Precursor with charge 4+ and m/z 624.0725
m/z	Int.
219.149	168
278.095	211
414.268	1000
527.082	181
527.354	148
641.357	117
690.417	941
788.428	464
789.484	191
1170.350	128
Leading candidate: SFHNEKPETESLSAFVYLPGLK (prob. 0.60)
Neutral mass: 2492.261 Da
Peak identities:
414.268	y4
527.354	y5
690.417	y6
789.484	y7

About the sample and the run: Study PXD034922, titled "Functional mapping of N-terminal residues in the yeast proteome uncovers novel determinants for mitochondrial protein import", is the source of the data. The sample derives from Saccharomyces cerevisiae. Experimental condition: strain: BY4741; material: cells; genotype: MAK3-protein A tagged; treatment: bait Mak3p (NatC); extract: IgG affinity purification of translating ribosomes (sel-TRAP). Proteins were digested with trypsin. These are HCD spectra acquired on Q Exactive.